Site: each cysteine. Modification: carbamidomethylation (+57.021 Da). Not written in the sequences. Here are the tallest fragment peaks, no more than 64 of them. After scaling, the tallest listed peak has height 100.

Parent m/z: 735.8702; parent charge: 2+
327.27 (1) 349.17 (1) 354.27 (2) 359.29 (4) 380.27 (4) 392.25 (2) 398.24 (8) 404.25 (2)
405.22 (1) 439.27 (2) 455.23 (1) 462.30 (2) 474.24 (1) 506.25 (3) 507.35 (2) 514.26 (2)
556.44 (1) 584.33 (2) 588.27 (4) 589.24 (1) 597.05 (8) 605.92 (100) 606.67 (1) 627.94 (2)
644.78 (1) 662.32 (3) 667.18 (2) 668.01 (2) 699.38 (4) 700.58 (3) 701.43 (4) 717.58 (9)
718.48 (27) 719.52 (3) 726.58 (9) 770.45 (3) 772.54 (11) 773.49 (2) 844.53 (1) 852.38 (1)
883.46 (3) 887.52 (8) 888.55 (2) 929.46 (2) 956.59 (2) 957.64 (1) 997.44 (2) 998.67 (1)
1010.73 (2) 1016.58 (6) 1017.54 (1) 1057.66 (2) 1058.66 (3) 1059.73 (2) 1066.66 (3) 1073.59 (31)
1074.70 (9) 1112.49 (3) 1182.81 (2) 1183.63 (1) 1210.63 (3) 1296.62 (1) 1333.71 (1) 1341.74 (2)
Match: FIHGEDALNDAIR
Match confidence: very strong, 99%
Competing matches: none
Molecular formula: C64H99N19O21 | Calculated mass: 1469.7263 Da | Explained intensity: 67% | Protein match: Tyrosine--tRNA ligase (tyrS, A6QHR2) | Measured neutral mass: 1469.726 Da
Ions assigned:
ion	m/z
y3	359.29
y5	588.27
y6	701.43
y7	772.54
y8	887.52
y9	1016.58
y10	1073.59
y11	1210.63
y11^2+	605.92
y12^2+	662.32
b3	398.24
b5	584.33
b6	699.38
b7	770.45
b8	883.46
b10	1112.49
b3-18	380.27
precursor-18^2+	726.58
y5 13C	589.24
y7 13C	773.49
y8 13C	888.55
y9 13C	1017.54
y10 13C	1074.70

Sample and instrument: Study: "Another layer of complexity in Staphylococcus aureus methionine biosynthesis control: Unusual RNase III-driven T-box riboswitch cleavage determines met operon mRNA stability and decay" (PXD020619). Source species: Staphylococcus aureus subsp. aureus str. Newman. Protein cleavage by trypsin. Fragments were measured at unit resolution, so match them within 0.5 m/z.